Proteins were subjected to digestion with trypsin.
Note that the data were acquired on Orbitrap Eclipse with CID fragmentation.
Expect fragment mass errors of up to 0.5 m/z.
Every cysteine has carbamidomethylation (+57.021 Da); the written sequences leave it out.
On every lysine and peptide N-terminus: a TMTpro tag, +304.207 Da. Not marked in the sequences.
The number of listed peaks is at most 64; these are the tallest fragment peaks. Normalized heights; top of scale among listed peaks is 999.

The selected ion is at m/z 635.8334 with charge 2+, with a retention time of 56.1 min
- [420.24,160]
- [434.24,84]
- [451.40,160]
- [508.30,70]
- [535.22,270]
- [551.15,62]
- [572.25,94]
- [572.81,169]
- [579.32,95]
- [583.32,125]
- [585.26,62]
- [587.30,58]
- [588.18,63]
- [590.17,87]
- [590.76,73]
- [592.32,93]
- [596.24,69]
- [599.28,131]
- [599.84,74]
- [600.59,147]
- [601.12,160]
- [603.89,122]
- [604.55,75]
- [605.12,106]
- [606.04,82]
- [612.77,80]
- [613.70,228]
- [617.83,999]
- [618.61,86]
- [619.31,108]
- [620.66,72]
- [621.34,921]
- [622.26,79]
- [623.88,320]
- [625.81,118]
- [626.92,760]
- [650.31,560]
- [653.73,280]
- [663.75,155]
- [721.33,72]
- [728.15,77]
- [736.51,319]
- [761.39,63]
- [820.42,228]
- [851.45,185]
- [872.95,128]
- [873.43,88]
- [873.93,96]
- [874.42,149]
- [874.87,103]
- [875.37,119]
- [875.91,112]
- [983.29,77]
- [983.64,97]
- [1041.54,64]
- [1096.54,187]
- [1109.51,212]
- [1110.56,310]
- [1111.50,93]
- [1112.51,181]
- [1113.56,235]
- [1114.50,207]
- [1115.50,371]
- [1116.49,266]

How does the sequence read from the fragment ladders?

From precursor m/z 635.8334 and charge 2+, the neutral mass comes to 1269.652 Da.

Starting from water plus a proton (19.018), the y series reads from the C-terminus:
y? 451.40: +432.38 = maybe K(+304.21)
y? 621.34: +169.94 = perhaps A + V, or G + L/I (order unknown)
y? 736.51: +115.17 = D
y? 851.45: +114.94 = D
Whole peptide (MH+) minus the last y ion: 419.21 = D with the terminal +304.21

b ladder (N-terminus first), start = proton (1.007):
b1 420.24: +419.23 = D with the terminal +304.21
b2 535.22: +114.98 = D
b3 650.31: +115.09 = D
b4 721.33: +71.02 = A
b5 820.42: +99.09 = V
b7 1096.54: +276.12 = perhaps E + F, or E + M(+15.99), or L/I + Y (order unknown)
From the last b ion to the whole peptide (MH+ - H2O): 156.11 = R

Together the steps give DDDAV[276.12]R, with each open stretch written as its mass.

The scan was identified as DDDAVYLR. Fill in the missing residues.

- YL: calculated 276.147, observed 276.12
The peptide's calculated mass is 1269.653 Da.

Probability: 0.99
Marked peaks: 621.34 is y5; 626.92 is precursor-H2O 2+; 650.31 is b3; 736.51 is y6; 535.22 is b2; 820.42 is b5; 1096.54 is b7; 851.45 is y7; 451.40 is y3; 420.24 is b1; 434.24 is y3-NH3; 721.33 is b4